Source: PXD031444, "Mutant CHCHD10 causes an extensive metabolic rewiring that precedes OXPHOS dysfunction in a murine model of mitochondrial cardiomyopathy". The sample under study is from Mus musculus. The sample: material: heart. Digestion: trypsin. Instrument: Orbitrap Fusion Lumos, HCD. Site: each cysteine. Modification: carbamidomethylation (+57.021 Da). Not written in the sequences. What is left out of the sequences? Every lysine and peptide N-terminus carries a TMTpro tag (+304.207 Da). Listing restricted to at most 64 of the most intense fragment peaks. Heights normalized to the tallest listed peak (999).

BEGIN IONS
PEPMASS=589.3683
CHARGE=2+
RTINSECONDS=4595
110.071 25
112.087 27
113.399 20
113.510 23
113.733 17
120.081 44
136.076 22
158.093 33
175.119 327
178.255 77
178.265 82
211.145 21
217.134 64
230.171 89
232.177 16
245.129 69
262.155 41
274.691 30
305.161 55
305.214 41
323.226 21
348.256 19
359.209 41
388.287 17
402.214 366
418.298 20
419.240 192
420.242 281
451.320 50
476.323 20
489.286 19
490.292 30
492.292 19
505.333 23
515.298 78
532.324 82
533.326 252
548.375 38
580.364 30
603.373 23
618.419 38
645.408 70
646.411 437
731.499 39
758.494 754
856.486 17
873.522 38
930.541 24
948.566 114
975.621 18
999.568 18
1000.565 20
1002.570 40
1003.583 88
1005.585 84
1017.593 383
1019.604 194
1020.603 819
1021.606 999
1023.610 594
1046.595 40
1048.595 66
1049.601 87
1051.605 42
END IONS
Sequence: DIILPFR
ID confidence: secure, 99%
PTMs: only the fixed ones; Elemental formula: C50[13C]7H93N11[15N]2O13; Precursor mass error: +2.5 ppm; Organism: Mus musculus; Observed mass: 1176.722 Da; Order not shown by the fragments: P5-F6
Ions assigned:
y1: 175.119
y3: 419.240
y4: 532.324
y5: 645.408
y6: 758.494
b1: 420.242
b2: 533.326
b3: 646.411
y1-NH3: 158.093
y2-NH3: 305.161
y3-NH3: 402.214
y4-NH3: 515.298
a2: 505.333
a3: 618.419
precursor-H2O(2+): 580.364
Imm-R-NH3: 112.087
Imm-F: 120.081
whole tag: 305.214